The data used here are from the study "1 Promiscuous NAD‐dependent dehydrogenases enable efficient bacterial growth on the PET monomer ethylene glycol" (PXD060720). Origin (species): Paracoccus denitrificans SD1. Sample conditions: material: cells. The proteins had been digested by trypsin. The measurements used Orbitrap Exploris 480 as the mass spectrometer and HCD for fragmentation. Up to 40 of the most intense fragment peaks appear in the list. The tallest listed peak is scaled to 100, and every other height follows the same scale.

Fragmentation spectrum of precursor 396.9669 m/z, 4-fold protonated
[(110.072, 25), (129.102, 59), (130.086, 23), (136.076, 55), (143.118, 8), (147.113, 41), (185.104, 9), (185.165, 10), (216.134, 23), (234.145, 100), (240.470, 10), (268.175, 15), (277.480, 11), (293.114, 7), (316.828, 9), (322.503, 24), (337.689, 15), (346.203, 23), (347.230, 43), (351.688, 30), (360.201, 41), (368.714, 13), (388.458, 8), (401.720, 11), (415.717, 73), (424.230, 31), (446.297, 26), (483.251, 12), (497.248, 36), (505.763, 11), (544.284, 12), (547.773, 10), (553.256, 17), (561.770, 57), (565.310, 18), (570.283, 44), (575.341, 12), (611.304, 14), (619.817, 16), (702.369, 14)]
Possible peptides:
  KRPAEHQYEVISK | 0.99
Modified residues: none | Elemental formula: C70H113N21O21 | Calculated monoisotopic mass: 1583.8420 Da | Explained intensity: 81% | Bonds covered: 7 of 12 | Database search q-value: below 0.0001 | Source protein: Protein-export protein SecB (secB, A1B5S4) | Protein positions: 68-80 | Species: Paracoccus denitrificans
Annotation: imm H 110.072, y1-H2O 129.102, y1-NH3 130.086, imm Y 136.076, y1 147.113, y2-H2O 216.134, y2 234.145, b6+++ 240.470, b2-NH3 268.175, int(YE) 293.114, y3 347.230, b6-NH3++ 351.688, b6++ 360.201, b7-NH3++ 415.717, b7++ 424.230, y4 446.297, b8-NH3++ 497.248, b8++ 505.763, b9-NH3++ 561.770, b5-NH3 565.310, b9++ 570.283, y5 575.341, b10-NH3++ 611.304, b10++ 619.817, b6-NH3 702.369